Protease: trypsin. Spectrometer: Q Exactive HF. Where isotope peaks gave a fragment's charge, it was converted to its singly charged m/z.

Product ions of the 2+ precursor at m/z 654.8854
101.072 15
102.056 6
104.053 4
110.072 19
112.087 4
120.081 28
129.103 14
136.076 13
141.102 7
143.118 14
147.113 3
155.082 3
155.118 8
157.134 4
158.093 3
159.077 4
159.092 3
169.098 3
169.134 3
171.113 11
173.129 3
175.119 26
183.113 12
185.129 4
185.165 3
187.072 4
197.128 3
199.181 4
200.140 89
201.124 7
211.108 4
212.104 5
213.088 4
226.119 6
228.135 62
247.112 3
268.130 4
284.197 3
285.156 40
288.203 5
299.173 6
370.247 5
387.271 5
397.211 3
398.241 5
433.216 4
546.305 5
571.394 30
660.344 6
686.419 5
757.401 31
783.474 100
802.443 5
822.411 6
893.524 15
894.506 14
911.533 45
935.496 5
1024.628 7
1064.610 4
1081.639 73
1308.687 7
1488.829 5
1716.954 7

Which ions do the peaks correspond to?
175.119 y1+, 288.203 y2+, 387.271 y3+, 571.394 y5+, 686.419 y6+, 783.474 y7+, 911.533 y8+, 1081.639 y10+, 228.135 b2+, 285.156 b3+, 398.241 b4+, 158.093 y1-NH3+, 370.247 y3-NH3+, 893.524 y8-H2O+, 894.506 y8-NH3+, 1064.610 y10-NH3+, 211.108 b2-NH3+, 268.130 b3-NH3+, 200.140 a2+, 143.118 IG-CO internal, 157.134 AI-CO internal, 159.077 DA-CO internal, 171.113 IG internal, 185.129 AI internal, 187.072 DA internal, 213.088 PD internal, 226.119 QP internal, 284.197 IGI internal, 299.173 GIQ internal, 397.211 PDAI internal, 101.072 imm(Q), 112.087 imm(R-NH3)

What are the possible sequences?
- NIGIQPDAIVLR - 99%